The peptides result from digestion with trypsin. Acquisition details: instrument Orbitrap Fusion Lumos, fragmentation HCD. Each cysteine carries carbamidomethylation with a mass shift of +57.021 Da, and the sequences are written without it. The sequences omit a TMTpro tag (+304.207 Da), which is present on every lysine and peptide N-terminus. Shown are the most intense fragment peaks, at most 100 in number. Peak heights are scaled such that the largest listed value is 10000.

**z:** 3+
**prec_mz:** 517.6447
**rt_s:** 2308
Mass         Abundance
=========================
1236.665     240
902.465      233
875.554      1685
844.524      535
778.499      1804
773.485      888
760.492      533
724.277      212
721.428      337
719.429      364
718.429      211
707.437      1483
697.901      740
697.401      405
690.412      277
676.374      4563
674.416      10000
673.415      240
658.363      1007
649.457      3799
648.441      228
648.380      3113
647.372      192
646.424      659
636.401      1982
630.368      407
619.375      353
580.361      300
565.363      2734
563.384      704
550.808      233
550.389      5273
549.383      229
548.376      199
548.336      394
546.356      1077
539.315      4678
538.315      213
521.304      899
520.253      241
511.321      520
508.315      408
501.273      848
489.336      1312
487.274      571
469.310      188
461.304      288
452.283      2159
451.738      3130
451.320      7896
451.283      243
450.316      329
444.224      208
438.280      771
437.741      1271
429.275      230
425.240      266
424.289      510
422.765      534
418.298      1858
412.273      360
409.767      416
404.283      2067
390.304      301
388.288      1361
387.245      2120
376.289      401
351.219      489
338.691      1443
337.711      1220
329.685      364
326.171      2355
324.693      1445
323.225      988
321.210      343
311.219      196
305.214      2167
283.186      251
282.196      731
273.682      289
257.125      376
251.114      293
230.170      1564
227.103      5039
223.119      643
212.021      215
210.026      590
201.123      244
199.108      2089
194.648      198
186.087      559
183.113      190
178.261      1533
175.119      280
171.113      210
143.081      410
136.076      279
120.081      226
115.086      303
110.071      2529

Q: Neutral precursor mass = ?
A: The m/z less the proton mass (1.00728), all multiplied by 3, is 1549.912 Da.

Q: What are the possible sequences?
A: FSHPQ[Deamidated]VVK
Assignment confidence: almost certain

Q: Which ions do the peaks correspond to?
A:
ion	m/z
immonium H	110.071
immonium F	120.081
PQ[Deamidated]-CO internal	199.108
PQ[Deamidated] internal	227.103
intact tag	305.214
PQ[Deamidated]V internal	326.171
b3-H2O(2+)	329.685
b3(2+)	338.691
a1	424.289
PQ[Deamidated]VV internal	425.240
y5(2+)	438.280
y1	451.320
b5(2+)	451.738
b1	452.283
b6(2+)	501.273
a2	511.321
b2-H2O	521.304
b2	539.315
y2	550.389
b7(2+)	550.808
a3	648.380
y3	649.457
b3-H2O	658.363
b3	676.374
y4-H2O	760.492
y4	778.499
y5	875.554
b5	902.465